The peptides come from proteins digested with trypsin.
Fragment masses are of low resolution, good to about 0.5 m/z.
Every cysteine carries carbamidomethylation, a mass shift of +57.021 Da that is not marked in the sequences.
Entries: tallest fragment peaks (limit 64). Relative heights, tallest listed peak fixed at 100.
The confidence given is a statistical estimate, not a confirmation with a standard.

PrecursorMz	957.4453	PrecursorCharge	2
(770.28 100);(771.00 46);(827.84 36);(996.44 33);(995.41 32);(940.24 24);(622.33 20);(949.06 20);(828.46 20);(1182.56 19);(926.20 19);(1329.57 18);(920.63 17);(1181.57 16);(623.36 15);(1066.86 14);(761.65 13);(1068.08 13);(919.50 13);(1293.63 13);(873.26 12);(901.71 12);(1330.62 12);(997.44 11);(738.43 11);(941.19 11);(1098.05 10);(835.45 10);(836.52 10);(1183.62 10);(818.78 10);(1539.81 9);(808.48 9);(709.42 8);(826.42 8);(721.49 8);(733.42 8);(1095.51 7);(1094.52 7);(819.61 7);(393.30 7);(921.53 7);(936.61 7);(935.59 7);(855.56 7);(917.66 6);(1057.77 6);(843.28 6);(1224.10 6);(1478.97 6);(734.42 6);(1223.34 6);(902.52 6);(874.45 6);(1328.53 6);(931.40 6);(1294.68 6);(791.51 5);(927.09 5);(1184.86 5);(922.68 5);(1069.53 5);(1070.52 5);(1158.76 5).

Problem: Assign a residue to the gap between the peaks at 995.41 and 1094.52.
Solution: The residue mass of valine (V) is 99.07, which matches the gap of 99.11.

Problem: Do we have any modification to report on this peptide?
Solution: Yes. To report: oxidation on M6.

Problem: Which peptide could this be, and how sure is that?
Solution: IFDPIM[+15.9949]SVCNVNDAFR
Estimated confidence: 99%

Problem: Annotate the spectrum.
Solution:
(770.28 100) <y13^2>;(771.00 46) <unassigned>;(827.84 36) <y14^2>;(996.44 33) <unassigned>;(995.41 32) <y8>;(940.24 24) <unassigned>;(622.33 20) <y5>;(949.06 20) <unassigned>;(828.46 20) <unassigned>;(1182.56 19) <unassigned>;(926.20 19) <unassigned>;(1329.57 18) <unassigned>;(920.63 17) <unassigned>;(1181.57 16) <y10>;(623.36 15) <unassigned>;(1066.86 14) <unassigned>;(761.65 13) <unassigned>;(1068.08 13) <unassigned>;(919.50 13) <b8>;(1293.63 13) <unassigned>;(873.26 12) <unassigned>;(901.71 12) <unassigned>;(1330.62 12) <unassigned>;(997.44 11) <unassigned>;(738.43 11) <unassigned>;(941.19 11) <unassigned>;(1098.05 10) <unassigned>;(835.45 10) <y7>;(836.52 10) <unassigned>;(1183.62 10) <unassigned>;(818.78 10) <unassigned>;(1539.81 9) <unassigned>;(808.48 9) <unassigned>;(709.42 8) <unassigned>;(826.42 8) <unassigned>;(721.49 8) <unassigned>;(733.42 8) <b6>;(1095.51 7) <unassigned>;(1094.52 7) <y9>;(819.61 7) <unassigned>;(393.30 7) <y3>;(921.53 7) <unassigned>;(936.61 7) <unassigned>;(935.59 7) <unassigned>;(855.56 7) <unassigned>;(917.66 6) <unassigned>;(1057.77 6) <unassigned>;(843.28 6) <unassigned>;(1224.10 6) <unassigned>;(1478.97 6) <unassigned>;(734.42 6) <unassigned>;(1223.34 6) <unassigned>;(902.52 6) <unassigned>;(874.45 6) <unassigned>;(1328.53 6) <y11>;(931.40 6) <unassigned>;(1294.68 6) <unassigned>;(791.51 5) <unassigned>;(927.09 5) <unassigned>;(1184.86 5) <unassigned>;(922.68 5) <unassigned>;(1069.53 5) <unassigned>;(1070.52 5) <unassigned>;(1158.76 5) <unassigned>.

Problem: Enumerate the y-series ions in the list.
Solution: y3, y5, y7, y8, y9, y10, y11, y13 and y14.